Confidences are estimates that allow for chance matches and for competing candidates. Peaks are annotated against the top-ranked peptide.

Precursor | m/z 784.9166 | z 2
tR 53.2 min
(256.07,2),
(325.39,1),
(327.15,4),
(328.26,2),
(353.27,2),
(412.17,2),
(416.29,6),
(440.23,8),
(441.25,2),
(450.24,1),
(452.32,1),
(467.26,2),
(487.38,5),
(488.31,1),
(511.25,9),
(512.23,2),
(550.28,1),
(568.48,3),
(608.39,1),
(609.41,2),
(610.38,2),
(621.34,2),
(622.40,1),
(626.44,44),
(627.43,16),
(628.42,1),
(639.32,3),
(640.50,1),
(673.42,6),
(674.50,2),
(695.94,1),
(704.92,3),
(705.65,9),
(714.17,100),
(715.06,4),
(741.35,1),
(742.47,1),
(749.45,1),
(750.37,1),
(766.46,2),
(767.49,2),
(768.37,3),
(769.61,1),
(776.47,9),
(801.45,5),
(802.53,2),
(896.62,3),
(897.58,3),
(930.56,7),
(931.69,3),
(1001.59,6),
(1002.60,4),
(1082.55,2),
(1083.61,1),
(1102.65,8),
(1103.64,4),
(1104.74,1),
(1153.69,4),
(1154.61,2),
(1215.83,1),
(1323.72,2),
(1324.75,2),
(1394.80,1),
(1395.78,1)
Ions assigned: 416.29 = y4 | 487.38 = y5 | 673.42 = y6 | 801.45 = y7 | 930.56 = y8 | 1001.59 = y9 | 1102.65 = y10 | 714.17 = y13^2 | 568.48 = b6 | 639.32 = b7 | 768.37 = b8 | 896.62 = b9 | 1082.55 = b10 | 1153.69 = b11 | 1323.72 = b13 | 1394.80 = b14 | 704.92 = y13-18^2 | 488.31 = y5+i | 640.50 = b7+i | 674.50 = y6+i | 802.53 = y7+i | 931.69 = y8+i | 1002.60 = y9+i | 1083.61 = b10+i | 1103.64 = y10+i | 1154.61 = b11+i | 1324.75 = b13+i | 1395.78 = b14+i
Possible peptides: {"AAPNLTAEQWAGLAR": 0.99}
Elemental formula: C69H109N21O21 | Theoretical neutral mass: 1567.8107 Da | Precursor error: +5.1 ppm | Intensity explained: 56% | Backbone bonds with an ion: 10 of 14 | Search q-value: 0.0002 | Protein match: DUF1641 domain-containing protein (BAE27_04930, A0A1E7YP67) | Protein positions: 9-23 | Protein's organism: Acidithiobacillus caldus | Neutral mass: 1567.819 Da | Residues whose order the peaks leave open: P3-L5, G12-L13

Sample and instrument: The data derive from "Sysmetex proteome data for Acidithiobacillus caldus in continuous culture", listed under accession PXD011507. Taxon: Acidithiobacillus caldus. Acetone-precipitated proteins dissolved in urea/thiourea, reduced with DTT, alkylated with iodoacetamide, digested with LysC then trypsin, desalted on STAGE tips; nano-LC with a 180 min gradient, Orbitrap MS/MS, positive mode, data-dependent acquisition. Recorded for this sample: strain: DSM 8584; genome: GCF_000175575.2; setting: axenic continuous culture, 38 °C; medium: Mackintosh basal salt medium with 5 mM potassium tetrathionate, pH 2.0. The protease used was trypsin. Instrument: LTQ Orbitrap Elite; fragmentation: CID. Fragment tolerance: 0.5 m/z.